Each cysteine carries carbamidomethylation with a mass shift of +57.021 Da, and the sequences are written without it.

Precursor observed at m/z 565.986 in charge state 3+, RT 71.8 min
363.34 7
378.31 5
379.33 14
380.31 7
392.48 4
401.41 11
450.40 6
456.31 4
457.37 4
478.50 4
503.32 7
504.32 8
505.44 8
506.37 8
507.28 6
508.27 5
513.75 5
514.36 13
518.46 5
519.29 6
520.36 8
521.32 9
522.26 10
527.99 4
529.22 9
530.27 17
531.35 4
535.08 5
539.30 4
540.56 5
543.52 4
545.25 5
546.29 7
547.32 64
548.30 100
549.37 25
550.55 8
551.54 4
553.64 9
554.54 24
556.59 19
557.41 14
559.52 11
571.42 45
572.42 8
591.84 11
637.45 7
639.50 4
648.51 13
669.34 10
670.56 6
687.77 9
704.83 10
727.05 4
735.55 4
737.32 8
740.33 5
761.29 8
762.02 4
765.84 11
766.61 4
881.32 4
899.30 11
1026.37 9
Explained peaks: y_3 at 401.41 | y_5 at 571.42 | y_8++ at 450.40 | y_14++ at 735.55 | b_6 at 669.34 | b_7 at 740.33 | b_10 at 1026.37 | b_12++ at 591.84 | b_13++ at 648.51 | b_14++ at 704.83 | b_15++ at 761.29 | y_4 or y_10++ at 514.36 | b_11-H2O++ or y_5-NH3 at 554.54 | y_5 M+1 at 572.42
Putative peptide: ILEQGQAGDNVGLLLR
Assignment confidence: very strong, 99%
Other possibilities: n/a
Modified residues: none; Monoisotopic mass: 1694.9315 Da; Share of listed intensity explained: 25%; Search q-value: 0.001; Species: Borreliella burgdorferi; Order taken from the database: E3-Q6, D9-N10

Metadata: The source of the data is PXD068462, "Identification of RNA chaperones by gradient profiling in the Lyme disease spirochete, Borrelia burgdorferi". Species sampled: Borreliella burgdorferi. Cell lysate separated on 10-40% glycerol gradient into 20 fractions; filter-aided SDS/urea digestion with trypsin, C18 desalting; nanoAcquity BEH C18 nanoLC, LTQ Orbitrap Velos, top-10 data-dependent CID, label-free. Sample details: run type: fraction series; strain: B31-5A4; material: cell lysate; medium: BSK-II medium; extract: glycerol gradient 10-40% fraction; fraction: fraction 7. Proteins were cut into peptides with trypsin. MS/MS on LTQ Orbitrap Velos, fragmentation by CID. Low-resolution MS/MS; allow 0.5 m/z on fragment masses.